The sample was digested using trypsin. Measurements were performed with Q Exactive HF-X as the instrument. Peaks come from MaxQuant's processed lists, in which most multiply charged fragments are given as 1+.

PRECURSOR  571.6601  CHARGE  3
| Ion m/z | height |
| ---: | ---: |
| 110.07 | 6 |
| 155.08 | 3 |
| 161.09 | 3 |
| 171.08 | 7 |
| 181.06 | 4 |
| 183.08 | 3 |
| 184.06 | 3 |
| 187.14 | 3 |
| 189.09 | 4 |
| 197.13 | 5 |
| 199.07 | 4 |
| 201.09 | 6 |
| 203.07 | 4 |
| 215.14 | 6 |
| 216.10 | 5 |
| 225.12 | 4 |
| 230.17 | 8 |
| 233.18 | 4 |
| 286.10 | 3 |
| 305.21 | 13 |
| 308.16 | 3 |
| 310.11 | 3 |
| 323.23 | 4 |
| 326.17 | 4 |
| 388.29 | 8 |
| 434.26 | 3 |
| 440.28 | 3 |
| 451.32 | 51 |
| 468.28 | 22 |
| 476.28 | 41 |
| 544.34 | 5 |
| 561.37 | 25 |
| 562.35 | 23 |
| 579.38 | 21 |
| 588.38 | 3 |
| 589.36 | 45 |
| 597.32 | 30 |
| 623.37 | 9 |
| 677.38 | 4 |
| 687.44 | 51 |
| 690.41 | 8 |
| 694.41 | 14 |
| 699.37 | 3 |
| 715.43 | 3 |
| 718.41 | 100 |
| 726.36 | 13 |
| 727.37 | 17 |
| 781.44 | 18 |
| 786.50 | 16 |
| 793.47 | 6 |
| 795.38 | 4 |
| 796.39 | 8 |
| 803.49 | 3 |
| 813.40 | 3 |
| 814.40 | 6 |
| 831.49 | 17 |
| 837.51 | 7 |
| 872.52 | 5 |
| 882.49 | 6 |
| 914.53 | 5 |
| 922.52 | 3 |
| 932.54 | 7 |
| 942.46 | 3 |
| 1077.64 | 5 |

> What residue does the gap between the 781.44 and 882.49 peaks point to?
Gap: 101.05 | Match: threonine (T) | Residue mass: 101.05

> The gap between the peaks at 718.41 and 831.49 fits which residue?
Between the peaks lies a gap of 113.08, matching leucine or isoleucine (L/I), for which the residue mass is 113.08.

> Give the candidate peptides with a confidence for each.
[TMTpro]-NGIELTSDQK[TMTpro]
Reliability: 0.99

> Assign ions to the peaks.
m/z 161.09: int. TS-CO
m/z 171.08: int. TS-H2O
m/z 187.14: int. LT-CO
m/z 189.09: int. TS
m/z 197.13: int. LT-H2O
m/z 203.07: int. SD
m/z 215.14: int. LT
m/z 305.21: cleaved tag
m/z 451.32: y1
m/z 476.28: b2
m/z 561.37: a3
m/z 562.35: y2-NH3
m/z 579.38: y2
m/z 589.36: b3
m/z 677.38: y3-NH3
m/z 690.41: a4
m/z 694.41: y3
m/z 718.41: b4
m/z 781.44: y4
m/z 803.49: a5
m/z 831.49: b5
m/z 882.49: y5
m/z 914.53: b6-H2O
m/z 932.54: b6